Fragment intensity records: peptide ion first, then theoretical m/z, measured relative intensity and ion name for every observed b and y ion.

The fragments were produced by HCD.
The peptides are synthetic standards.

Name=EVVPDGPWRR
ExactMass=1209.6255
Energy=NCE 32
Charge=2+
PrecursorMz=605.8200
          Peak    Product m/z         Height     assignment
             1        175.119          0.130             y1
             2        229.118          0.270             b2
             3        328.187          0.050             b3
             4        336.190          1.000           y5^2
             5        442.230          0.230           y7^2
             6        491.764          0.090           y8^2
             7        540.266          0.020             b5
             8        541.299          0.060           y9^2
             9        671.374          0.170             y5
            10        786.401          0.020             y6
            11        883.453          0.110             y7
            12       1036.521          0.040             b9

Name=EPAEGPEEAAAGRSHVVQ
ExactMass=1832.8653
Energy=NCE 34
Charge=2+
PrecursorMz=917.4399
          Peak    Product m/z         Height     assignment
             1        147.076          0.290             y1
             2        227.103          0.470             b2
             3        246.145          0.250             y2
             4        298.140          0.260             b3
             5        345.213          0.030             y3
             6        427.182          0.300             b4
             7        482.272          0.070             y4
             8        484.204          0.230             b5
             9        562.794          0.030          y11^2
            10        569.304          0.040             y5
            11        581.257          0.040             b6
            12        627.315          0.020          y12^2
            13        675.842          0.150          y13^2
            14        704.352          0.170          y14^2
            15        710.299          0.050             b7
            16        725.405          0.090             y6
            17        745.337          0.140          b15^2
            18        768.874          0.070          y15^2
            19        782.427          0.470             y7
            20        794.871          0.100          b16^2
            21        804.392          0.040          y16^2
            22        844.405          0.090          b17^2
            23        852.919          0.130          y17^2
            24        853.464          0.590             y8
            25        910.379          0.020             b9
            26        924.501          0.730             y9
            27        981.416          0.020            b10
            28        995.538          0.850            y10
            29       1124.581          0.480            y11
            30       1253.623          0.180            y12
            31       1265.576          0.030            b13
            32       1350.676          0.770            y13
            33       1352.608          0.020            b14
            34       1407.698          1.000            y14
            35       1489.667          0.020            b15
            36       1536.740          0.260            y15
            37       1607.777          0.230            y16

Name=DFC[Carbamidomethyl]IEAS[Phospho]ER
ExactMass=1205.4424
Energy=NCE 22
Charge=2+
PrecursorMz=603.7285
          Peak    Product m/z         Height     assignment
             1        175.119          0.170             y1
             2        263.103          0.930             b2
             3        304.162          0.080             y2
             4        423.133          0.780             b3
             5        471.160          0.140             y3
             6        472.681          1.000           y7^2
             7        536.217          0.180             b4
             8        542.197          0.270             y4
             9        546.215          0.080           y8^2
            10        665.260          0.150             b5
            11        671.240          0.230             y5
            12        736.297          0.110             b6
            13        784.324          0.650             y6
            14        944.354          0.450             y7

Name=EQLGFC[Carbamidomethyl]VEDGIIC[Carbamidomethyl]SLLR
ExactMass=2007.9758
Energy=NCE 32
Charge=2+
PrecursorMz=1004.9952
          Peak    Product m/z         Height     assignment
             1        175.119          0.240             y1
             2        258.108          0.770             b2
             3        288.203          0.120             y2
             4        371.193          0.110             b3
             5        401.287          0.070             y3
             6        428.214          0.090             b4
             7        488.319          0.210             y4
             8        575.282          0.070             b5
             9        648.350          0.520             y5
            10        717.858          0.020          y12^2
            11        735.313          0.030             b6
            12        761.434          0.580             y6
            13        834.381          0.020             b7
            14        874.518          0.100             y7
            15        931.539          0.960             y8
            16        963.424          0.020             b8
            17       1046.566          0.590             y9
            18       1135.472          0.010            b10
            19       1175.609          1.000            y10
            20       1274.677          0.530            y11
            21       1434.708          0.680            y12
            22       1581.776          0.140            y13
            23       1638.798          0.390            y14
            24       1751.882          0.110            y15

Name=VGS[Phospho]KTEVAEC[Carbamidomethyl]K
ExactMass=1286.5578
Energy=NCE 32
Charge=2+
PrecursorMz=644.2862
          Peak    Product m/z         Height     assignment
             1        147.113          0.210             y1
             2        157.097          0.050             b2
             3        307.143          1.000             y2
             4        324.096          0.030             b3
             5        436.186          0.180             y3
             6        452.190          0.020             b4
             7        482.742          0.150           y8^2
             8        491.218          0.010           b9^2
             9        507.223          0.440             y4
            10        553.238          0.020             b5
            11        606.292          0.280             y5
            12        682.281          0.020             b6
            13        735.334          0.280             y6
            14        781.349          0.020             b7
            15        836.382          0.690             y7
            16        852.386          0.010             b8
            17        964.477          0.060             y8
            18        981.429          0.020             b9

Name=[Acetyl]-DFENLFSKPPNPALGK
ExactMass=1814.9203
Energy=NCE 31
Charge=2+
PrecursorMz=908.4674
          Peak    Product m/z         Height     assignment
             1        147.113          0.050             y1
             2        204.134          0.190             y2
             3        305.113          0.230             b2
             4        317.218          0.160             y3
             5        388.255          0.020             y4
             6        434.156          0.370             b3
             7        485.308          0.240             y5
             8        548.199          0.500             b4
             9        578.330          0.020          y11^2
            10        599.351          0.030             y6
            11        634.872          0.030          y12^2
            12        661.283          0.410             b5
            13        691.893          0.050          y13^2
            14        696.404          0.070             y7
            15        756.414          0.030          y14^2
            16        793.457          1.000             y8
            17        808.351          0.070             b6
            18        829.949          0.050          y15^2
            19        895.383          0.030             b7
            20        921.552          0.130             y9
            21       1008.584          0.280            y10
            22       1120.531          0.010             b9
            23       1155.652          0.260            y11
            24       1268.736          0.050            y12
            25       1331.627          0.040            b11
            26       1382.779          0.030            y13

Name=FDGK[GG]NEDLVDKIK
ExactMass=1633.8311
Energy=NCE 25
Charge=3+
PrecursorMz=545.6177
          Peak    Product m/z         Height     assignment
             1        147.113          0.120             y1
             2        260.197          0.080             y2
             3        263.103          0.270             b2
             4        301.697          0.100           y5^2
             5        358.239          0.160           y6^2
             6        388.292          0.080             y3
             7        403.177          0.040           b6^2
             8        415.753          0.070           y7^2
             9        460.691          0.140           b7^2
            10        503.319          0.370             y4
            11        517.233          0.090           b8^2
            12        537.295          0.100           y9^2
            13        562.262          0.070             b4
            14        602.387          0.490             y5
            15        658.364          0.120          y10^2
            16        676.305          0.110             b5
            17        686.875          1.000          y11^2
            18        715.471          0.240             y6
            19        744.389          0.750          y12^2
            20        805.348          0.050             b6
            21        830.498          0.140             y7
            22        920.374          0.230             b7
            23       1033.458          0.120             b8

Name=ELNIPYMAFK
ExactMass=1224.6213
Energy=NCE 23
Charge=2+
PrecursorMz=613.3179
          Peak    Product m/z         Height     assignment
             1        147.113          0.010             y1
             2        243.134          0.070             b2
             3        294.181          0.020             y2
             4        357.177          0.170             b3
             5        365.218          0.020             y3
             6        378.691          0.020           y6^2
             7        470.261          0.070             b4
             8        496.259          0.010             y4
             9        659.322          0.020             y5
            10        756.375          1.000             y6
            11        869.459          0.070             y7
            12        983.502          0.170             y8

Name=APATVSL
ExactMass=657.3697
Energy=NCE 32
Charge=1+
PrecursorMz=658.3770
          Peak    Product m/z         Height     assignment
             1        132.102          0.037             y1
             2        169.097          0.691             b2
             3        219.134          0.358             y2
             4        240.134          0.407             b3
             5        341.182          1.000             b4
             6        419.250          0.074             y4
             7        440.250          0.519             b5
             8        527.282          0.173             b6
             9        587.340          0.210             y6

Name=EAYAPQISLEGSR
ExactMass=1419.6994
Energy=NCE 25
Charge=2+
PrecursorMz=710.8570
          Peak    Product m/z         Height     assignment
             1        201.087          0.100             b2
             2        319.172          0.050             y3
             3        364.150          0.300             b3
             4        435.187          0.170             b4
             5        448.215          0.040             y4
             6        493.767          0.670           y9^2
             7        529.285          0.130          y10^2
             8        561.299          0.030             y5
             9        610.817          0.050          y11^2
            10        648.331          0.180             y6
            11        761.415          0.080             y7
            12        773.383          0.020             b7
            13        889.474          0.040             y8
            14        986.527          1.000             y9
            15       1057.564          0.140            y10
            16       1220.627          0.040            y11